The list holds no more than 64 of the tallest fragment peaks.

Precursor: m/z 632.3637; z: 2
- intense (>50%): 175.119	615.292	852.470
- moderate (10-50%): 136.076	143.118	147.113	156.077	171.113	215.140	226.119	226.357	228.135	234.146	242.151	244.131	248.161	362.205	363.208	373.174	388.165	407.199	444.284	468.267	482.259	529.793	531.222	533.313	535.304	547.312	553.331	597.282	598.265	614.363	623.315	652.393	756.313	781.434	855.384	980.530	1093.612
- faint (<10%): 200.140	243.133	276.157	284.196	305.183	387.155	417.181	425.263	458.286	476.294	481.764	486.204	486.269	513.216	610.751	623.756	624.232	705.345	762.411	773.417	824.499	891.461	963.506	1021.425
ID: AVLQAEVQHLR, 0.99
PTMs: none | Formula: C55H94N18O16 | Monoisotopic mass: 1262.7095 Da | Precursor error: +2.6 ppm | Intensity explained: 38% | Source protein: Signal-induced proliferation-associated 1-like protein 2 (SIPA1L2, Q9P2F8) | Residues: 1680-1690 | Protein's organism: Homo sapiens
Ions assigned:
175.119 → y(1)
425.263 → y(3)
652.393 → y(5)
781.434 → y(6)
852.470 → y(7)
980.530 → y(8)
1093.612 → y(9)
547.312 → y(9)++
171.113 → b(2)
284.196 → b(3)
963.506 → y(8)-NH3
481.764 → y(8)-H2O++
482.259 → y(8)-NH3++
143.118 → a(2)

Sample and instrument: The sample analysed here came from Homo sapiens. Experimental condition: strain: MCF7; material: cells; extract: pan-14-3-3 immunoprecipitation. Proteolytic enzyme: trypsin. Fragment spectra were generated by HCD and measured on Orbitrap Exploris 480.